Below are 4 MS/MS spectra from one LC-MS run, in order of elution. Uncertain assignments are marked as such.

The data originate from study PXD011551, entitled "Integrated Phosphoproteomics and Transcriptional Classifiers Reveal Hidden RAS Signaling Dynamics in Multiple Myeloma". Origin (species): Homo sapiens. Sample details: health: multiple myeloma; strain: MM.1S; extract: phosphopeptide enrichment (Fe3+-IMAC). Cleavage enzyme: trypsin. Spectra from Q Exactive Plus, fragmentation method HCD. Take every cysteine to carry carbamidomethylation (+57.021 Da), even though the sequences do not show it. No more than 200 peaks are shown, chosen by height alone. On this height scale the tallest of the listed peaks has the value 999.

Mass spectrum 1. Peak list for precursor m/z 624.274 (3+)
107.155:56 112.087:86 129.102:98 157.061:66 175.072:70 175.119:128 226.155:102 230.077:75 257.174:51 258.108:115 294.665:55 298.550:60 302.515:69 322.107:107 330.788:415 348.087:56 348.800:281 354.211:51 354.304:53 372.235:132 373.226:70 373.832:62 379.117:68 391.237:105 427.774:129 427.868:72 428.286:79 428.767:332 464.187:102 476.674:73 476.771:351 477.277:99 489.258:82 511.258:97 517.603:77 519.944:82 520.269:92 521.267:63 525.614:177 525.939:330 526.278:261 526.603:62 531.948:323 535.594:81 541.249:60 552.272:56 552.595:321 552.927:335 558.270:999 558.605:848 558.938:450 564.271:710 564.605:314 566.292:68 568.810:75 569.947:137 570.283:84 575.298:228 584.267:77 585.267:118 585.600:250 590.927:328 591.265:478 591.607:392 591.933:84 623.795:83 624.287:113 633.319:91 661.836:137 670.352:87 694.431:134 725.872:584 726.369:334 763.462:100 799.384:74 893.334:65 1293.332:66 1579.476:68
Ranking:
1. SKRPPKSPEEEGQM[Oxidation]S[Phospho]S as its M+1 isotope: 75%
2. SKRPPKSPEEEGQM[Oxidation]SS[Phospho] as its M+1 isotope: 15%
The doubt is over which residue is modified.
Marked peaks (top candidate): 112.087 -> imm(R-17), 175.072 -> y2-98, 322.107 -> y3-98, 372.235 -> b3, 391.237 -> b7^2+, 568.810 -> b10^2+, 633.319 -> b11^2+, 661.836 -> b12^2+, 694.431 -> b6, 725.872 -> b13^2+, 726.369 -> b13^2+ isotope, 763.462 -> b7-18, 799.384 -> b14^2+

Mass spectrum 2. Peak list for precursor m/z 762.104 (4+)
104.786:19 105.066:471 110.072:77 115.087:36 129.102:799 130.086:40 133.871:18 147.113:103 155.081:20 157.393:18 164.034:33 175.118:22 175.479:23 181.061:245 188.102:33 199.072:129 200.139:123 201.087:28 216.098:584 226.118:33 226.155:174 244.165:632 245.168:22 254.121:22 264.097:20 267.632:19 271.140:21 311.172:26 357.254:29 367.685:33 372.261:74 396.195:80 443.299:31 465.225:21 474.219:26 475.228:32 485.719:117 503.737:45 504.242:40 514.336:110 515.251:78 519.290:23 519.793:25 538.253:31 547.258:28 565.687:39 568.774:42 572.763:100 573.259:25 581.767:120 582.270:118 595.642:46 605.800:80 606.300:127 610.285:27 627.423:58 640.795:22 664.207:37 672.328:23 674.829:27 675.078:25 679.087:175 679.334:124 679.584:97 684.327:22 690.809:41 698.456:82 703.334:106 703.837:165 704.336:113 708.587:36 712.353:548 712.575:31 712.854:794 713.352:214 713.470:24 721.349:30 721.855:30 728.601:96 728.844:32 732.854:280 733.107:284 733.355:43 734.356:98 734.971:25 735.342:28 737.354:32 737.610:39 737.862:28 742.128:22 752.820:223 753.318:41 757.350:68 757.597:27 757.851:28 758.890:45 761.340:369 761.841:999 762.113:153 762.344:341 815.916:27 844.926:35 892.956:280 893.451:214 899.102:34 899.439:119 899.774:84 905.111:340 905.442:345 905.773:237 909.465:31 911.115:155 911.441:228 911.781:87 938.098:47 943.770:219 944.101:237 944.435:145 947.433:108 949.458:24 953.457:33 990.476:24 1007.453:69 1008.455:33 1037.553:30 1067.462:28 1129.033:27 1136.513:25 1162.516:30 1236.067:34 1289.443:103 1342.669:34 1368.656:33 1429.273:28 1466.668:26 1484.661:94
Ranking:
1. SQPVREHDGSS[Phospho]PGNTGKENCEALAAKPK as its M+1 isotope: 80%
2. SQPVREHDGS[Phospho]SPGNTGKENCEALAAKPK as its M+1 isotope: 20%
The doubt is over which residue is modified.
Marked peaks (top candidate): 110.072 -> imm(H), 129.102 -> y1-18, 130.086 -> y1-17, 147.113 -> y1, 188.102 -> a2, 199.072 -> b2-17, 216.098 -> b2, 226.155 -> y2-18, 244.165 -> y2, 245.168 -> y2 isotope, 372.261 -> y3, 443.299 -> y4, 475.228 -> b8^2+, 503.737 -> b9^2+, 504.242 -> b9^2+ isotope, 514.336 -> y5, 538.253 -> b10-18^2+, 547.258 -> b10^2+, 581.767 -> b11-98^2+, 582.270 -> b11-98^2+ isotope, 595.642 -> y17^3+, 627.423 -> y6, 698.456 -> y7, 734.356 -> int(PVREHD), 737.354 -> p-98^4+, 737.610 -> p-98^4+ isotope, 737.862 -> p-98^4+ 2nd isotope, 757.350 -> p-18^4+, 757.597 -> p-17^4+, 757.851 -> p-17^4+ isotope, 758.890 -> y14^2+, 815.916 -> y15^2+, 892.956 -> y17^2+, 893.451 -> y17^2+ isotope, 943.770 -> y26^3+, 944.101 -> y26^3+ isotope, 944.435 -> y26^3+ 2nd isotope, 949.458 -> b8, 1162.516 -> b11-98

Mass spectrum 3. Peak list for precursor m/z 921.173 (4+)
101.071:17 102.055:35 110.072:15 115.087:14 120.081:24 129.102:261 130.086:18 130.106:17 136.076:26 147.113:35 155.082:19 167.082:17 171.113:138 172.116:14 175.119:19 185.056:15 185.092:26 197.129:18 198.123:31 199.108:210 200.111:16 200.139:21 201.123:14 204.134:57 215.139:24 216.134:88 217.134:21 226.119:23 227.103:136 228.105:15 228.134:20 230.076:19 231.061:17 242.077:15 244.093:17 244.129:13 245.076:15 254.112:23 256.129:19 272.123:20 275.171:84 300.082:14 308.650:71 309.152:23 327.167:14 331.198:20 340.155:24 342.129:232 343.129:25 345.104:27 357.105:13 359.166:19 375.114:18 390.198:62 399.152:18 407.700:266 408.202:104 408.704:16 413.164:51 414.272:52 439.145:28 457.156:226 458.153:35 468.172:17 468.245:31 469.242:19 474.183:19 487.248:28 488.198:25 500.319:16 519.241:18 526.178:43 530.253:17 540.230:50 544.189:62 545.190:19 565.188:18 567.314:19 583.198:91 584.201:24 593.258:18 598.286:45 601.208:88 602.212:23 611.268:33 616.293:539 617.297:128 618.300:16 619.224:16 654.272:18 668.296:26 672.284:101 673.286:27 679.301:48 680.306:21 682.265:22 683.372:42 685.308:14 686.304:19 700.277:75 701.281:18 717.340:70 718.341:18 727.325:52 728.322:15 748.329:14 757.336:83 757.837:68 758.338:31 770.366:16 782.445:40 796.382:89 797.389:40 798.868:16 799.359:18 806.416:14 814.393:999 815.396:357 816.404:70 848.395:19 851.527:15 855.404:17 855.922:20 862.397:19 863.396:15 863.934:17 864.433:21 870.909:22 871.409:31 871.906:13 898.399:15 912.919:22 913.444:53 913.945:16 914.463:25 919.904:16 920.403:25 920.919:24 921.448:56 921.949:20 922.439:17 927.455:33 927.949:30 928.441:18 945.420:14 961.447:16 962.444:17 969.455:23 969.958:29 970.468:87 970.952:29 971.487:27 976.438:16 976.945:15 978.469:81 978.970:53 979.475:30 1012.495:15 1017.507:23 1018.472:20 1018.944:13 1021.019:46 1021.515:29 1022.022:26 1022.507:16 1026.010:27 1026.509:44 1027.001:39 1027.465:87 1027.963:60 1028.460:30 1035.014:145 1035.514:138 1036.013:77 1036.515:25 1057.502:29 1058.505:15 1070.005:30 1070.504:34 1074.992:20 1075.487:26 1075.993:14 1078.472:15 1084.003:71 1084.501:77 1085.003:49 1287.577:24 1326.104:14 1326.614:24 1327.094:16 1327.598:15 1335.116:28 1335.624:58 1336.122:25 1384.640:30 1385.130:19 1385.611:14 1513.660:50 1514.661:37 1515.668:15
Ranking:
1. SKPSSPVVS[Phospho]EKEFNLDDNIPEDDSGVPTPEDAGK as its M+2 isotope: 98%
Elemental formula: C153H240N39O64P; Explained intensity: 72%; Backbone bonds with an ion: 20 of 33
Marked peaks: 102.055 -> imm(E), 120.081 -> imm(F), 129.102 -> y1-18, 130.086 -> y1-17, 130.106 -> y1-18 isotope, 147.113 -> y1, 167.082 -> int(PS-18), 185.092 -> int(PS), 197.129 -> int(PV), 198.123 -> b2-18, 199.108 -> b2-17, 200.111 -> b2-17 isotope, 200.139 -> int(NL-28), 204.134 -> y2, 216.134 -> b2, 227.103 -> int(PE), 228.105 -> int(PE) isotope, 228.134 -> int(NL), 230.076 -> int(DN), 231.061 -> int(DD), 244.093 -> int(DAG), 244.129 -> b5^2+, 245.076 -> int(ED), 254.112 -> int(PSS-18), 272.123 -> int(PSS), 275.171 -> y3, 308.650 -> y6^2+, 309.152 -> y6^2+ isotope, 342.129 -> int(PED), 343.129 -> int(PED) isotope, 345.104 -> int(DDN), 375.114 -> int(DDSG), 390.198 -> y4, 407.700 -> y8^2+, 408.202 -> y8^2+ isotope, 408.704 -> y8^2+ 2nd isotope, 413.164 -> int(PEDA), 457.156 -> int(PEDD), 468.245 -> int(PSSPV), 469.242 -> b5-18, 487.248 -> b5, 519.241 -> y5, 540.230 -> int(PTPED), 544.189 -> int(PEDDS), 545.190 -> int(PEDDS) isotope, 567.314 -> int(PSSPVV), 598.286 -> y6-18, 601.208 -> int(PEDDSG), 602.212 -> int(PEDDSG) isotope, 611.268 -> int(PTPEDA), 616.293 -> y6, 617.297 -> y6 isotope, 618.300 -> y6 2nd isotope, 683.372 -> b7, 685.308 -> b18^3+, 717.340 -> y7, 718.341 -> y7 isotope, 748.329 -> y15-18^2+, 757.336 -> y15^2+, 757.837 -> y15^2+ isotope, 758.338 -> y15^2+ 2nd isotope, 782.445 -> b8, 796.382 -> y8-18, 797.389 -> y8-18 isotope, 798.868 -> b14^2+, 806.416 -> b15-98^2+, 814.393 -> y8, 815.396 -> y8 isotope, 816.404 -> y8 2nd isotope, 855.404 -> b15^2+, 863.934 -> b16-98^2+, 864.433 -> b16-98^2+ isotope, 912.919 -> b16^2+, 978.469 -> b18-98^2+, 978.970 -> b18-98^2+ isotope, 979.475 -> b18-98^2+ 2nd isotope, 1018.944 -> b18-17^2+, 1027.465 -> b18^2+, 1027.963 -> b18^2+ isotope, 1028.460 -> b18^2+ 2nd isotope, 1035.014 -> b19-98^2+, 1035.514 -> b19-98^2+ isotope, 1036.013 -> b19-98^2+ 2nd isotope, 1036.515 -> b19-98^2+ 3rd isotope, 1074.992 -> b19-18^2+, 1075.487 -> b19-18^2+ isotope, 1075.993 -> b19-18^2+ 2nd isotope, 1078.472 -> b10, 1084.003 -> b19^2+, 1084.501 -> b19^2+ isotope, 1085.003 -> b19^2+ 2nd isotope, 1287.577 -> y13, 1335.116 -> b25-98^2+, 1335.624 -> b12, 1384.640 -> b26-98^2+, 1385.130 -> b26-98^2+ isotope, 1513.660 -> y15, 1514.661 -> y15 isotope, 1515.668 -> y15 2nd isotope

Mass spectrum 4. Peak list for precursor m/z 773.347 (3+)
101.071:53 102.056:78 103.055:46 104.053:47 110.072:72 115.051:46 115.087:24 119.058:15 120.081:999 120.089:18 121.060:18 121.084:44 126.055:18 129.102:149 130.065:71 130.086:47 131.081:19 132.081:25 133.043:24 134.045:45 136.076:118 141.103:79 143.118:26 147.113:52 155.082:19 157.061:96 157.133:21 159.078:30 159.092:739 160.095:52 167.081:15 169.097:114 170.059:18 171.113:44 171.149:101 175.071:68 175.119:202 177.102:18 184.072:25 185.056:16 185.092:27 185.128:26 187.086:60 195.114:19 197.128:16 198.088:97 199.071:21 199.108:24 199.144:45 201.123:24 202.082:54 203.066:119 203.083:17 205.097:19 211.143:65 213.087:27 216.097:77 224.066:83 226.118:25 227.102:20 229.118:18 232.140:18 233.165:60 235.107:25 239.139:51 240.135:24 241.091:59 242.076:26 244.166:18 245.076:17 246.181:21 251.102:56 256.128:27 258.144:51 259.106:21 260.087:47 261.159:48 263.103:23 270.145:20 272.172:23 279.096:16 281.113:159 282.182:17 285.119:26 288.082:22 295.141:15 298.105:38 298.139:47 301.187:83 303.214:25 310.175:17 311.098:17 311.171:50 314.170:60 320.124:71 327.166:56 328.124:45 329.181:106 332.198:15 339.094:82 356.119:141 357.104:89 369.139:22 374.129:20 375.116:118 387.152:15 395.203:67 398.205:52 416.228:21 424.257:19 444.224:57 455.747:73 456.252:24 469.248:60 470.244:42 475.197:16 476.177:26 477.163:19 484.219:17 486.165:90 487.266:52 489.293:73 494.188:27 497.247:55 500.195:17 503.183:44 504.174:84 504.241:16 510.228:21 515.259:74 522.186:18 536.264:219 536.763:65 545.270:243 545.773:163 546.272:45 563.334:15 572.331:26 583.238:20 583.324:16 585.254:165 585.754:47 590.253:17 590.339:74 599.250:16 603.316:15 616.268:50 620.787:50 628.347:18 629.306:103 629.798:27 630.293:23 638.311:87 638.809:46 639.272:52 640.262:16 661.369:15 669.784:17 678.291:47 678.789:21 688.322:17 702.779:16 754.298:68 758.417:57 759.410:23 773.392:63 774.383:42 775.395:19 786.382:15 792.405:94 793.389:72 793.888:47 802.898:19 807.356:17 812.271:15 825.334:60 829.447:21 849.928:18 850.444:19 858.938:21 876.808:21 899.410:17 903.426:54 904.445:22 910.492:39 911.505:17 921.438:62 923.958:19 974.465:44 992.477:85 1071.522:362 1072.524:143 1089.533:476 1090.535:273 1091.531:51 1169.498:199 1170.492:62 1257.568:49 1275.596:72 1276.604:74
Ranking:
1. SNGDFLASGLWPAES[Phospho]DTWKR as its M+1 isotope: 45%
2. SN[Deamidated]GDFLAS[Phospho]GLWPAESDTWKR: 25%
3. SNGDFLAS[Phospho]GLWPAESDTWKR as its M+1 isotope: 15%
Marked peaks (top candidate): 102.056 -> imm(E), 120.081 -> imm(F), 121.084 -> imm(F) isotope, 141.103 -> int(PA-28), 143.118 -> int(GL-28), 157.133 -> int(LA-28), 159.092 -> imm(W), 160.095 -> imm(W) isotope, 169.097 -> int(PA), 171.113 -> int(GL), 175.119 -> y1, 184.072 -> b2-18, 185.056 -> b2-17, 185.128 -> int(LA), 198.088 -> int(ASG-18), 202.082 -> b2, 203.083 -> b2 isotope, 216.097 -> int(ASG), 233.165 -> int(FL-28), 235.107 -> int(DF-28), 240.135 -> int(SGL-18), 241.091 -> b3-18, 242.076 -> b3-17, 258.144 -> int(SGL), 259.106 -> b3, 261.159 -> int(FL), 263.103 -> int(DF), 298.139 -> int(PAE), 303.214 -> y2, 320.124 -> int(GDF), 329.181 -> int(LASG), 332.198 -> int(FLA), 356.119 -> b4-18, 357.104 -> b4-17, 374.129 -> b4, 416.228 -> int(TWK), 444.224 -> int(SGLW), 484.219 -> int(WPAE), 489.293 -> y3, 503.183 -> b5-18, 504.174 -> b5-17, 536.264 -> y9-98^2+, 536.763 -> y9-98^2+ isotope, 572.331 -> y4-18, 585.254 -> y9^2+, 585.754 -> y9^2+ isotope, 590.339 -> y4, 616.268 -> b6-18, 629.306 -> y10-98^2+, 669.784 -> y10-17^2+, 678.291 -> y10^2+, 678.789 -> y10^2+ isotope, 793.389 -> y14-98^2+, 793.888 -> y14-98^2+ isotope, 849.928 -> y15-98^2+, 903.426 -> y7-98, 974.465 -> y8-98, 1071.522 -> y9-98, 1072.524 -> y9-98 isotope, 1169.498 -> y9, 1170.492 -> y9 isotope